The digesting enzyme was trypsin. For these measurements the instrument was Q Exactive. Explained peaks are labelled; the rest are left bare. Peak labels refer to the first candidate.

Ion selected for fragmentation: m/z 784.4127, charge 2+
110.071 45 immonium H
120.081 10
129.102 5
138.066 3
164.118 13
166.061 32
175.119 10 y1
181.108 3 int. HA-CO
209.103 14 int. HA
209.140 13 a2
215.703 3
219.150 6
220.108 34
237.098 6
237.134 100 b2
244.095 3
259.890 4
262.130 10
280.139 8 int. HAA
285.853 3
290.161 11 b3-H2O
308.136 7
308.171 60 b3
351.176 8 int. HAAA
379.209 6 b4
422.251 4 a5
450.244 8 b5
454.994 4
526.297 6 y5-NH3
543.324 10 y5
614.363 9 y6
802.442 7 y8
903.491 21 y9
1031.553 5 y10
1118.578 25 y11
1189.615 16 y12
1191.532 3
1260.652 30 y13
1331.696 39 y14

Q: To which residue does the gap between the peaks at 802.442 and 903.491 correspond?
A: Peak-to-peak difference 101.049; matches threonine (T), residue mass 101.048.

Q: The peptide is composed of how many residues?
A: The peptide is 16 residues long.

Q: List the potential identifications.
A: {"VHAAASQTSTAPLSAR": "99%"}

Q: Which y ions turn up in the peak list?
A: y1, y5, y6, y8, y9, y10, y11, y12, y13 and y14.

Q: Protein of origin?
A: Amino acid/peptide transporter family protein (BG04_1366, A0A0B6AF88), residues 216 to 231.

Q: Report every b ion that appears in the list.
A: b2, b3, b4 and b5.

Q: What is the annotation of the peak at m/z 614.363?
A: You are looking at y6 at m/z 614.363, which corresponds to the last 6 residues (APLSAR), charge 1+.